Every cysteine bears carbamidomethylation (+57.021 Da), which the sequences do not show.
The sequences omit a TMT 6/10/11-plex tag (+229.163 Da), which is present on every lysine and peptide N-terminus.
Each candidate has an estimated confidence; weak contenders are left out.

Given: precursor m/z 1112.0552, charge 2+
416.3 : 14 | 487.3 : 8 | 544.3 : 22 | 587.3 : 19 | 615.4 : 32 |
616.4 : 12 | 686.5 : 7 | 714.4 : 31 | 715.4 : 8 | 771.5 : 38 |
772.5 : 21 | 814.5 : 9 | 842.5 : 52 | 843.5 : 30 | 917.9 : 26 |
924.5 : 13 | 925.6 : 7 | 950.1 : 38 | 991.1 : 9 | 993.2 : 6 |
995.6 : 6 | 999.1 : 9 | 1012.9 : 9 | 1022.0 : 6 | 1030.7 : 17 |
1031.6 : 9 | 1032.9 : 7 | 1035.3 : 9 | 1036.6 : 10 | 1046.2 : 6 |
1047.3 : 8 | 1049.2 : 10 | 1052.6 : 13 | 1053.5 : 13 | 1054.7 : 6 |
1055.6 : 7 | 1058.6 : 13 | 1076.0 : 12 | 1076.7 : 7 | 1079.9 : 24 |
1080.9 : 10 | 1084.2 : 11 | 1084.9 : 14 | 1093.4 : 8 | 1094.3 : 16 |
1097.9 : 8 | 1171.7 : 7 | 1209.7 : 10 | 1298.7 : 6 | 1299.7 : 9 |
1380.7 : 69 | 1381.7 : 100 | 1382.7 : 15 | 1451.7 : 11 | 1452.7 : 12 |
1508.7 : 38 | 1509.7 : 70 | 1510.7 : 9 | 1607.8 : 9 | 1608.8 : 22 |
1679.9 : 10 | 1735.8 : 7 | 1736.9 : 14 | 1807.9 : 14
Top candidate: PCGARPGGARDNGSPQPGSR
Reliability: 60%
Lower-ranked matches: none of these 40%
Explained peaks:
416.3 : 14 [y4] | 487.3 : 8 [b2] | 544.3 : 22 [y5 or b3] | 587.3 : 19 [a4] | 615.4 : 32 [b4] |
616.4 : 12 [b4 13C] | 686.5 : 7 [?] | 714.4 : 31 [?] | 715.4 : 8 [?] | 771.5 : 38 [b5] |
772.5 : 21 [b5 13C] | 814.5 : 9 [?] | 842.5 : 52 [?] | 843.5 : 30 [?] | 917.9 : 26 [?] |
924.5 : 13 [?] | 925.6 : 7 [b7] | 950.1 : 38 [?] | 991.1 : 9 [?] | 993.2 : 6 [?] |
995.6 : 6 [?] | 999.1 : 9 [?] | 1012.9 : 9 [?] | 1022.0 : 6 [?] | 1030.7 : 17 [?] |
1031.6 : 9 [?] | 1032.9 : 7 [?] | 1035.3 : 9 [?] | 1036.6 : 10 [b9-NH3] | 1046.2 : 6 [?] |
1047.3 : 8 [?] | 1049.2 : 10 [?] | 1052.6 : 13 [?] | 1053.5 : 13 [?] | 1054.7 : 6 [?] |
1055.6 : 7 [?] | 1058.6 : 13 [?] | 1076.0 : 12 [?] | 1076.7 : 7 [?] | 1079.9 : 24 [?] |
1080.9 : 10 [?] | 1084.2 : 11 [?] | 1084.9 : 14 [?] | 1093.4 : 8 [?] | 1094.3 : 16 [?] |
1097.9 : 8 [?] | 1171.7 : 7 [?] | 1209.7 : 10 [b10] | 1298.7 : 6 [y13] | 1299.7 : 9 [?] |
1380.7 : 69 [?] | 1381.7 : 100 [?] | 1382.7 : 15 [?] | 1451.7 : 11 [?] | 1452.7 : 12 [y15] |
1508.7 : 38 [?] | 1509.7 : 70 [?] | 1510.7 : 9 [?] | 1607.8 : 9 [?] | 1608.8 : 22 [y16] |
1679.9 : 10 [y17 or b15] | 1735.8 : 7 [?] | 1736.9 : 14 [y18] | 1807.9 : 14 [b16]

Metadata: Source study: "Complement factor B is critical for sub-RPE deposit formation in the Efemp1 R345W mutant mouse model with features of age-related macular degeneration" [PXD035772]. The sample was obtained from Mus musculus. The protein sample was treated with trypsin for digestion. How were the spectra acquired? On Orbitrap Fusion Lumos, using CID. Fragment m/z values are accurate only to about 0.5.